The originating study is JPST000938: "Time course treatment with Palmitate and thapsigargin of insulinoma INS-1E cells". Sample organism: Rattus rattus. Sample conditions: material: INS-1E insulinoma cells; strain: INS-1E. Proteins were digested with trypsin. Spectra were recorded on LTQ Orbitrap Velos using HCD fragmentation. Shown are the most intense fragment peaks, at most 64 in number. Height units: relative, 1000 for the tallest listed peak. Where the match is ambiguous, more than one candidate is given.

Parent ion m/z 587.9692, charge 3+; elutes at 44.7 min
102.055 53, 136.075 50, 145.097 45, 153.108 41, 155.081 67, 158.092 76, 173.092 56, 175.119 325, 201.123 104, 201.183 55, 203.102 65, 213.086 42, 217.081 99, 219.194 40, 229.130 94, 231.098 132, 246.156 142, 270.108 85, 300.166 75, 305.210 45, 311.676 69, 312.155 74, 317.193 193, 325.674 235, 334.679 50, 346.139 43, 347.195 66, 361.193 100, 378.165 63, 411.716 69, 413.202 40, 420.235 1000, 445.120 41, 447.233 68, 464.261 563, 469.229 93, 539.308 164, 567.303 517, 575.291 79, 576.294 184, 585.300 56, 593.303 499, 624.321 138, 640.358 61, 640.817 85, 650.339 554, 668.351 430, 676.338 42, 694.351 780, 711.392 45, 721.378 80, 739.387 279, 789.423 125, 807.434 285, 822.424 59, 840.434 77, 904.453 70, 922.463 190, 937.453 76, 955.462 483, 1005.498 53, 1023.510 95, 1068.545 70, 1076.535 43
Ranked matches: {"[iTRAQ8plex]-DFTATDLTEFAAR": "confident"}
Precursor error: -1.7 ppm | Intensity explained: 83% | Precursor neutral mass: 1760.886 Da
Annotation:
mz,ion
102.055,Imm-E
145.097,int TA-CO
155.081,int TA-H2O
158.092,y1-NH3
173.092,int TA
175.119,y1
203.102,int TE-CO
213.086,int TE-H2O
217.081,int TD
229.130,y2-NH3
231.098,int TE
246.156,y2
300.166,y3-NH3
305.210,intact tag
317.193,y3
378.165,int TEF
420.235,b1
447.233,y4-NH3
464.261,y4
539.308,a2
567.303,b2
575.291,y5-H2O
593.303,y5
640.358,a3
650.339,b3-H2O
668.351,b3
676.338,y6-H2O
694.351,y6
711.392,a4
721.378,b4-H2O
739.387,b4
789.423,y7-H2O
807.434,y7
822.424,b5-H2O
840.434,b5
904.453,y8-H2O
922.463,y8
937.453,b6-H2O
955.462,b6
1005.498,y9-H2O
1023.510,y9
1068.545,b7
1076.535,y10-H2O